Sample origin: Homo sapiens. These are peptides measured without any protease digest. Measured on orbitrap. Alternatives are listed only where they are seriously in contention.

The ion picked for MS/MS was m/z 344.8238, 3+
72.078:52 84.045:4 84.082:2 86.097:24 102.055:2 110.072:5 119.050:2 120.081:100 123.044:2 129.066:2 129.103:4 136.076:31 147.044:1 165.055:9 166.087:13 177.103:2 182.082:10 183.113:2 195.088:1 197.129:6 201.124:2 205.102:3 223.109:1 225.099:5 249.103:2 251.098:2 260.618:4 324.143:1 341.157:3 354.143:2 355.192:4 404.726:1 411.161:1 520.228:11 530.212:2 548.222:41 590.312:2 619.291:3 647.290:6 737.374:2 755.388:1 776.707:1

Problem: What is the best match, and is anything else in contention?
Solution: SHEGHVYGF
P(correct): 0.99

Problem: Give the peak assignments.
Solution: 166.087 [y1]; 223.109 [y2]; 225.099 [b2]; 354.143 [b3]; 411.161 [b4]; 548.222 [b5]; 647.290 [b6]; 530.212 [b5-18]; 520.228 [a5]; 195.088 [int. GH]; 84.045 [immonium E-18]; 102.055 [immonium E]; 110.072 [immonium H]; 120.081 [immonium F]; 136.076 [immonium Y]

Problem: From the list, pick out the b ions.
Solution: b2, b3, b4, b5 and b6.

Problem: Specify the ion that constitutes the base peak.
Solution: The ion at m/z 120.081 is immonium F, corresponding to the immonium ion of phenylalanine.

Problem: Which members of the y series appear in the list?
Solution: y1 and y2.

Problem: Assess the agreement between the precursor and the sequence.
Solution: The expected m/z is 344.8226, making the error +3.4 ppm.